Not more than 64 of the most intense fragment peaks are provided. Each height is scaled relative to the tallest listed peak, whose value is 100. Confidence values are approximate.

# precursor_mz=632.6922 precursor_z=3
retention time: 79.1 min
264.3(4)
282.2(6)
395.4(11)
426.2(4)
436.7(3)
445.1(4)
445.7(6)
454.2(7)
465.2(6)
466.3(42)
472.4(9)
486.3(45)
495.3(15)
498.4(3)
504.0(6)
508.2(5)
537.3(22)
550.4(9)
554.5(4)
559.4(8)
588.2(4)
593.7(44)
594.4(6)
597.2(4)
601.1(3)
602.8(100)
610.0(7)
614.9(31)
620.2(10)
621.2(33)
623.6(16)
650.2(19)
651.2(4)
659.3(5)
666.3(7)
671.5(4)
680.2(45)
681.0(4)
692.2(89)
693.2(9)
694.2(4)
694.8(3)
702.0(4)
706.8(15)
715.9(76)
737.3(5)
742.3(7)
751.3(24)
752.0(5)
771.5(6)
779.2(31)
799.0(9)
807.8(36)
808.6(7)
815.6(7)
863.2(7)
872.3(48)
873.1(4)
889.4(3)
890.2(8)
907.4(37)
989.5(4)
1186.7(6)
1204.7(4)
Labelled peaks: 282.2 y2, 395.4 b8 2+ or y3, 445.7 b9 2+, 454.2 y8 2+, 466.3 y4, 486.3 b10-H2O 2+, 495.3 b10 2+, 504.0 y9 2+, 508.2 b5, 537.3 y5, 550.4 b11-H2O 2+, 554.5 y10 2+, 559.4 b11 2+, 602.8 y11 2+, 614.9 b12-H2O 2+, 621.2 b6, 623.6 b12 2+, 650.2 y6, 651.2 y6 isotope, 680.2 b13 2+, 692.2 b7, 693.2 b7 isotope, 694.8 y13 2+, 706.8 b14-H2O 2+, 715.9 b14 2+, 751.3 b15 2+, 779.2 y7, 799.0 b16-H2O 2+, 807.8 b16 2+, 872.3 b17 2+, 889.4 y8-H2O, 907.4 y8, 989.5 b10, 1204.7 y11
Putative peptide: GHVDVLAPTVQELAALEK[Label:13C(6)] - 99%
Formula: C78[13C]6H140N22O27
Share of listed intensity explained: 80%
Backbone bonds with an ion: 13 of 17
Protein: ATP-dependent RNA helicase DDX1 (Ddx1, Q91VR5)
Protein positions: 703-720
Precursor neutral mass: 1895.055 Da

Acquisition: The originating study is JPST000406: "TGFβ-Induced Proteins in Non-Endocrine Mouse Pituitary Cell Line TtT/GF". Organism of origin: Mus musculus. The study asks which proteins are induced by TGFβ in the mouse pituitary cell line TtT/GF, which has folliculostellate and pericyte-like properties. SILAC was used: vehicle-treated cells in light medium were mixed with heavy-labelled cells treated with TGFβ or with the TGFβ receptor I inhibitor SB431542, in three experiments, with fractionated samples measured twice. Proteins were subjected to digestion with trypsin. The measurements were made on LTQ Orbitrap. MS2 resolution: low (0.5 m/z tolerance).